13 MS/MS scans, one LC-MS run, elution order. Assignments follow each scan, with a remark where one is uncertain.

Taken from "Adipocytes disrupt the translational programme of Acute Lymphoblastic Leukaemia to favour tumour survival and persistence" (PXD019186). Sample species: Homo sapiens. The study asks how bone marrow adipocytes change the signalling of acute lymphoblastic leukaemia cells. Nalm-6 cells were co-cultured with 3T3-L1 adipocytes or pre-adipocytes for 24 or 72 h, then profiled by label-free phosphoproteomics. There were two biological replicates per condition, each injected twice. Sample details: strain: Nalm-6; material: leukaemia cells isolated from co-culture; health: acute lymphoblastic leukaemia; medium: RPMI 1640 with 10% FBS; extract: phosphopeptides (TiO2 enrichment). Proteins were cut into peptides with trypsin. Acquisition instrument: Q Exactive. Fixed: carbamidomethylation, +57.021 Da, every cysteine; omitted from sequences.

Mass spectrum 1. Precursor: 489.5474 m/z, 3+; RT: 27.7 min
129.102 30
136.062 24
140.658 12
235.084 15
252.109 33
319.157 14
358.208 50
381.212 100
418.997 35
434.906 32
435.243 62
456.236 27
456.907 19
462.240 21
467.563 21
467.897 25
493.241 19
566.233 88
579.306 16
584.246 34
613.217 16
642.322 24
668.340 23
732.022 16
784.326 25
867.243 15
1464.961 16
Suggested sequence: NHSSGTVSATS[Phospho]PNK (moderate); alternatively NHSSGTVS[Phospho]ATSPNK (very weak); alternatively NHSSGTVSAT[Phospho]SPNK (very weak)
Peak assignments (first sequence):
129.102	y1-H2O
235.084	b2-NH3
252.109	b2
358.208	y3
566.233	b6-H2O
584.246	b6
784.326	y7

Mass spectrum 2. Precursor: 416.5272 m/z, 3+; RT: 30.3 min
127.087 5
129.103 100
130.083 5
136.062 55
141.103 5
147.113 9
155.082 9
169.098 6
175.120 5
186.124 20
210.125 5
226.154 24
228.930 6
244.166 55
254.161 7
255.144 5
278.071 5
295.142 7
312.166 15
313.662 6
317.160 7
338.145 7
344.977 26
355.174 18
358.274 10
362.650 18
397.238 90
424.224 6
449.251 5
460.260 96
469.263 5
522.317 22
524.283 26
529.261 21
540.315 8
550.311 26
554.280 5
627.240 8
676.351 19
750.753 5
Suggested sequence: KPGPSGPSES[Phospho]PK (moderate); alternatively KPGPSGPS[Phospho]ESPK (very weak)
Peak assignments (first sequence):
129.103	y1-H2O
147.113	y1
226.154	b2
244.166	y2
313.662	y6-H3PO4^2
362.650	y6^2
449.251	b5-H2O
524.283	b6
529.261	y5-H3PO4
627.240	y5

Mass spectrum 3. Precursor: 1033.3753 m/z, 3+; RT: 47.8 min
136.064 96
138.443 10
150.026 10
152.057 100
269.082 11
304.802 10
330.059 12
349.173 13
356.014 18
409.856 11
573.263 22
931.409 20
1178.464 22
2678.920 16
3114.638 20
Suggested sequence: DSGNNS[Phospho]GDQATEEEEGGYSCGTAESHDSK (very weak); alternatively DS[Phospho]GNNSGDQATEEEEGGYSCGTAESHDSK (very weak); alternatively DSGNNSGDQAT[Phospho]EEEEGGYSCGTAESHDSK (very weak)
Peak assignments (first sequence):
349.173	y3
573.263	y5
931.409	y9
1178.464	y11

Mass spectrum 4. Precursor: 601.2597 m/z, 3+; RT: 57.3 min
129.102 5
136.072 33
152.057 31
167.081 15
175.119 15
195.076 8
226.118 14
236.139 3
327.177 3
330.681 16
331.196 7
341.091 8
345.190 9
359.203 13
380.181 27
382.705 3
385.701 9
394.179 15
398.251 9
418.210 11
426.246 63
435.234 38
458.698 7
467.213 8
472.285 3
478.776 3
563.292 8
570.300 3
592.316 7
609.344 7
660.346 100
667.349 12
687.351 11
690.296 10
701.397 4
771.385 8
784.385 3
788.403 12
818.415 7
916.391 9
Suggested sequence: RTS[Phospho]VPS[Phospho]PEQPQPYR (moderate); alternatively RT[Phospho]SVPS[Phospho]PEQPQPYR (very weak)
Peak assignments (first sequence):
175.119	y1
226.118	int(QP)
327.177	b3-H3PO4
394.179	b7-H3PO4^2
418.210	y3-NH3
426.246	b4-H3PO4
435.234	y3
458.698	b8-H3PO4^2
563.292	y4
660.346	y5
690.296	b6-H3PO4
771.385	y6-NH3
788.403	y6
916.391	b8-H3PO4

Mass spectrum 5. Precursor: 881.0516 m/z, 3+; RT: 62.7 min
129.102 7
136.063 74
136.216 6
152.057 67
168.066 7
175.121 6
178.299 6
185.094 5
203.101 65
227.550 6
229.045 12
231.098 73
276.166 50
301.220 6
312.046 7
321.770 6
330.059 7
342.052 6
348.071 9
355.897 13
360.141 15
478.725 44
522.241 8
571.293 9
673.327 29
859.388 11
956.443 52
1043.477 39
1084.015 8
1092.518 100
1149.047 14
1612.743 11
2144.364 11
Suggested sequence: TEEPLGS[Phospho]PHPSGTVESPGEGPQDTR (weak); alternatively TEEPLGSPHPSGT[Phospho]VESPGEGPQDTR (very weak); alternatively TEEPLGSPHPS[Phospho]GTVESPGEGPQDTR (very weak)
Peak assignments (first sequence):
175.121	y1
185.094	int(PS)
203.101	a2
231.098	b2
276.166	y2
360.141	b3
478.725	y9^2
522.241	y10^2
673.327	y6
859.388	y8
956.443	y9
1043.477	y10
1092.518	y22-H3PO4^2

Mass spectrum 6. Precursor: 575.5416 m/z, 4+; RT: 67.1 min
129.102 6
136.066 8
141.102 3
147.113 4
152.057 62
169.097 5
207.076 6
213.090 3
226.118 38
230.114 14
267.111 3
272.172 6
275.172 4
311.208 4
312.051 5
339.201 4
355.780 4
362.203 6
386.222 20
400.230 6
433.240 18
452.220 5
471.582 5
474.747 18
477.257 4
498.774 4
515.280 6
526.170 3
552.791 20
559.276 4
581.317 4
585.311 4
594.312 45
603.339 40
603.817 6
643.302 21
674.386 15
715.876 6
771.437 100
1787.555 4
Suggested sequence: DKRPLS[Phospho]GPDVGTPQPAGLASGAK (very strong)
Peak assignments:
129.102	y1-H2O
141.102	int(PA-CO)
147.113	y1
169.097	int(PA)
226.118	b2-H2O
275.172	y3
339.201	int(PAGL)
362.203	y4
386.222	y9^2
400.230	b3
433.240	y5
474.747	b9-H3PO4^2
498.774	y11^2
552.791	b11-H3PO4^2
643.302	b12-H2O^2
674.386	y8
715.876	b14-H3PO4^2
771.437	y9

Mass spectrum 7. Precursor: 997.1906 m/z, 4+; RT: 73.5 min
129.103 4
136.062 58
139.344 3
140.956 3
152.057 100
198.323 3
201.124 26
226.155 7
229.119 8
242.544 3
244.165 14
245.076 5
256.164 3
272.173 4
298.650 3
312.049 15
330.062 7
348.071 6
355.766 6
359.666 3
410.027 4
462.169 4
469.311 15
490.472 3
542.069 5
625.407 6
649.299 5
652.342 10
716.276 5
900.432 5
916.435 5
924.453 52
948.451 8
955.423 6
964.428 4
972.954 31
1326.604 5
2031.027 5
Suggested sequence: DLDENEVERPEEENASANPPS[Phospho]GIEDETAENGVPKPK (very weak); alternatively DLDENEVERPEEENASANPPSGIEDET[Phospho]AENGVPKPK (very weak)
Peak assignments (first sequence):
129.103	y1-H2O
201.124	a2
226.155	y2-H2O
229.119	b2
244.165	y2
469.311	y4
625.407	y6
716.276	b6
955.423	b17-H2O^2
964.428	b17^2
972.954	y18^2
1326.604	b11

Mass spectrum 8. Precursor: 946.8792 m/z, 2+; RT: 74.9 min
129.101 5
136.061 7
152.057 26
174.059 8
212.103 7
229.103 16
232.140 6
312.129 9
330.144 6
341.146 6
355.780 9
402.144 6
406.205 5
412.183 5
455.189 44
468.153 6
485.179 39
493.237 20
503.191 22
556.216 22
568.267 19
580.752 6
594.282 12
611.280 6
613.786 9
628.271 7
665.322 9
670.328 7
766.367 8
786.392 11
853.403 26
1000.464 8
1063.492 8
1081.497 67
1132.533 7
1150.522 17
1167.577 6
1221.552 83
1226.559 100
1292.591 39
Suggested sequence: [Acetyl]-MNNTAAS[Phospho]PMSTATSSSGR (very strong)
Peak assignments:
174.059	b1
232.140	y2
402.144	b3
406.205	y4
485.179	b4-H2O
493.237	y5
503.191	b4
556.216	b5-H2O
594.282	y6
611.280	y13-H3PO4^2
665.322	y7
766.367	y8
853.403	y9
1063.492	y11-H2O
1081.497	y11
1150.522	y12-H3PO4
1221.552	y13-H3PO4
1292.591	y14-H3PO4

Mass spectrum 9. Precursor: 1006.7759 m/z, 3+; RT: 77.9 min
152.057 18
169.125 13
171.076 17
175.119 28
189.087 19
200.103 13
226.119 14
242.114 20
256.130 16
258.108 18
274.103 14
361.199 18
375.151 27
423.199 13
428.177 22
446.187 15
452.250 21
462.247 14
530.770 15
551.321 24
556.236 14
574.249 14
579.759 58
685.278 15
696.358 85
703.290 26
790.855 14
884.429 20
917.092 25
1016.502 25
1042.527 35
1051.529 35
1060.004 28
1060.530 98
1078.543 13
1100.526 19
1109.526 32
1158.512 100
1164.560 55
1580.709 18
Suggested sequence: TSADAQEPASPVVSPQQS[Phospho]PPTS[Phospho]PHTWR (moderate); alternatively TSADAQEPASPVVSPQQS[Phospho]PPT[Phospho]SPHTWR (very weak)
Peak assignments (first sequence):
171.076	b2-H2O
175.119	y1
189.087	b2
200.103	int(AQ)
226.119	int(PQ)
242.114	b3-H2O
256.130	int(PAS)
258.108	int(QE)
274.103	int(SAD)
361.199	y2
375.151	b4
428.177	b5-H2O
446.187	b5
452.250	int(PASPV)
462.247	y3
530.770	y9-H3PO4^2
551.321	int(PASPVV)
556.236	b6-H2O
574.249	b6
579.759	y9^2
685.278	b7-H2O
696.358	y5
703.290	b7
790.855	y13-H3PO4^2
1060.530	y9-H3PO4
1109.526	y20-H3PO4^2
1158.512	y9
1580.709	y13-H3PO4

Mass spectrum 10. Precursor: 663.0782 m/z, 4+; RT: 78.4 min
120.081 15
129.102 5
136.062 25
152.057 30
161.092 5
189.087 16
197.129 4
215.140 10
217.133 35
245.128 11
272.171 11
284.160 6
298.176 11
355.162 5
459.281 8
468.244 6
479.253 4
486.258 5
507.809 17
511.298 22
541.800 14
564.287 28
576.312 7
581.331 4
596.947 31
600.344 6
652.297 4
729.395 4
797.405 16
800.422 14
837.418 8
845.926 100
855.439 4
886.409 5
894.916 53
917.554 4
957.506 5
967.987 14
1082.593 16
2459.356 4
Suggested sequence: STLTTLPFPGAEANS[Phospho]PGKAEAEKPR (strong)
Peak assignments:
120.081	F immonium
161.092	a2
189.087	b2
197.129	int(TL-H2O)
215.140	int(TL)
217.133	int(PF-CO)
245.128	int(PF)
272.171	y2
284.160	b3-H2O
355.162	int(PGAE)
486.258	b5-H2O
511.298	y4-H2O
541.800	y10^2
576.312	y11-H3PO4^2
596.947	y17^3
600.344	y5
729.395	y6
797.405	y16-H3PO4^2
800.422	y7
845.926	y17-H3PO4^2
886.409	y17-NH3^2
894.916	y17^2
967.987	y19-H3PO4^2
1082.593	y10

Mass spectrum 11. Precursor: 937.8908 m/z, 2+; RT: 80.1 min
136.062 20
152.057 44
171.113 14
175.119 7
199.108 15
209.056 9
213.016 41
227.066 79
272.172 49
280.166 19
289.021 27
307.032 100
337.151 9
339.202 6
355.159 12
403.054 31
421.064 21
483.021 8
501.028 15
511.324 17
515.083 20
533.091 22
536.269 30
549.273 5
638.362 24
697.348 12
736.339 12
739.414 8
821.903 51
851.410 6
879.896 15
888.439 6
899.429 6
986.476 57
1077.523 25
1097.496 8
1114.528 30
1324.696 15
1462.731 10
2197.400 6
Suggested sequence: TPSS[Phospho]PLQSCTPSLS[Phospho]PR (moderate); alternatively TPS[Phospho]SPLQSCTPSLS[Phospho]PR (very weak); alternatively TPSS[Phospho]PLQSCTPS[Phospho]LSPR (very weak)
Peak assignments (first sequence):
171.113	a2
175.119	y1
199.108	b2
272.172	y2
339.202	int(PLQ)
355.159	b4-H3PO4
638.362	y6-H3PO4
736.339	y6
739.414	y7-H3PO4
899.429	y8-H3PO4
986.476	y9-H3PO4
1114.528	y10-H3PO4

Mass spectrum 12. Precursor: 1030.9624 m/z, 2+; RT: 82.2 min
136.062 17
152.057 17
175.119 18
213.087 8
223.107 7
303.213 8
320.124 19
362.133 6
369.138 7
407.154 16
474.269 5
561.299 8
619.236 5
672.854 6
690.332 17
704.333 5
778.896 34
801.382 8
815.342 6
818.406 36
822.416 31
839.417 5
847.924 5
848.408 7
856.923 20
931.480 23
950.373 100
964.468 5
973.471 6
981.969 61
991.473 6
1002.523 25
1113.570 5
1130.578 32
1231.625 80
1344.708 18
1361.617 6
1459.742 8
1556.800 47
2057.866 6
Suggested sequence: SYS[Phospho]SPDITQAIQEEEKR (moderate); alternatively SYSS[Phospho]PDITQAIQEEEKR (very weak)
Peak assignments (first sequence):
175.119	y1
213.087	int(PD)
223.107	a2
303.213	y2
320.124	b3-H3PO4
407.154	b4-H3PO4
561.299	y4
619.236	b6-H3PO4
672.854	y11^2
690.332	y5
778.896	y13^2
801.382	y6-NH3
818.406	y6
822.416	y14^2
856.923	y15-H3PO4^2
931.480	y7
981.969	p-H3PO4^2
1002.523	y8
1130.578	y9
1231.625	y10
1344.708	y11
1459.742	y12
1556.800	y13

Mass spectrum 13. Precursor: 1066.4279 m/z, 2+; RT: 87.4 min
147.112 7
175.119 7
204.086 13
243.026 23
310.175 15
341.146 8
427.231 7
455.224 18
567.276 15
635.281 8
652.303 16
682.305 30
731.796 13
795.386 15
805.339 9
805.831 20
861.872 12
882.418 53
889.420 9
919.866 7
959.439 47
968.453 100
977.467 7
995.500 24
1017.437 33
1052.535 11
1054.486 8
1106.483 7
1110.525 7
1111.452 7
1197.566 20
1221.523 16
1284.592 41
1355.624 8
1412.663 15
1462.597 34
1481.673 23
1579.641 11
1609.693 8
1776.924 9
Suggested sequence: TGS[Phospho]NIS[Phospho]GASSDISLDEQYK (moderate); alternatively T[Phospho]GSNIS[Phospho]GASSDISLDEQYK (very weak)
Peak assignments (first sequence):
147.112	y1
310.175	y2
455.224	b5-H3PO4
567.276	y4
682.305	y5
795.386	y6
882.418	y7
995.500	y8
1017.437	p-H3PO4^2
1110.525	y9
1197.566	y10
1284.592	y11
1355.624	y12
1412.663	y13
1481.673	y14-H3PO4
1579.641	y14